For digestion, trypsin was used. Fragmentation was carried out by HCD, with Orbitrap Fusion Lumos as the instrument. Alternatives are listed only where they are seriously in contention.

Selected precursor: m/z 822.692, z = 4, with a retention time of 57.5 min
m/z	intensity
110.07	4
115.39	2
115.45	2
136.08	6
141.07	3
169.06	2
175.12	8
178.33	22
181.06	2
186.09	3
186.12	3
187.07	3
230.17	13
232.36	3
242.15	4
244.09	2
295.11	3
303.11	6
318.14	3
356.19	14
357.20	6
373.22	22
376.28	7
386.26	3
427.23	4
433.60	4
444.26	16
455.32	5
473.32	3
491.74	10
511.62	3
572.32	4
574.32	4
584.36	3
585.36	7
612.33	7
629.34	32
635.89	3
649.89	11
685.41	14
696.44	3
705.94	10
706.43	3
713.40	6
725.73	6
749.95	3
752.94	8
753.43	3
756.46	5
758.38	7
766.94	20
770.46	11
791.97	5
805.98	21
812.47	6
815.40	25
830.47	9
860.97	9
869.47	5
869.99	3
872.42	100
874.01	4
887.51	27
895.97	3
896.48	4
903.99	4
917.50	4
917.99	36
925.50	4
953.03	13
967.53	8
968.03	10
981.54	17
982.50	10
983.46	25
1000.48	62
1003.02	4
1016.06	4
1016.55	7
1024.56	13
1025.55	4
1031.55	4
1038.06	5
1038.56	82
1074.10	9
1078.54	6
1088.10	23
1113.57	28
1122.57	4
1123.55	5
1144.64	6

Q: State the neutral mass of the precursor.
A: 3286.739 Da, found by subtracting 1.00728 from the m/z and multiplying the difference by 4.

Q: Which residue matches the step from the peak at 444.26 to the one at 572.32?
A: The gap amounts to 128.06; the matching residue is glutamine (Q) at residue mass 128.06.

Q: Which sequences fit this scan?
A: AGIPK(+229.16)EEVK(+229.16)EAYMGNVLQGGEGQAPTR (confident)

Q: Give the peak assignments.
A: y1 (175.12), y3 (373.22), y4 (444.26), y5 (572.32), y6 (629.34), y7 (758.38), y8 (815.40), y9 (872.42), y10 (1000.48), y11 (1113.57), b3 (242.15), b9++ (705.94), b10++ (770.46), b11++ (805.98), b12++ (887.51), b13++ (953.03), b14++ (981.54), b15++ (1038.56), b16++ (1088.10), b16+++ (725.73), b17++ (1144.64), y3-NH3 (356.19), y4-NH3 (427.23), y10-NH3 (983.46), y10-H2O++ (491.74), int(GE-H2O) (169.06), int(QG) (186.09), int(GE) (187.07), int(GGE) (244.09), int(YM) (295.11), int(MGN) (303.11), int(PK(+229.16)) (455.32), int(PK(+229.16)E) (584.36), int(PK(+229.16)EE) (713.40), int(PK(+229.16)EEV) (812.47), immonium Y (136.08), intact tag (230.17)

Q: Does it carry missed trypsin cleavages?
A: 2; cleavage was missed after K5 and K9.

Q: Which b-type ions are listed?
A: b3, b9, b10, b11, b12, b13, b14, b15, b16 and b17.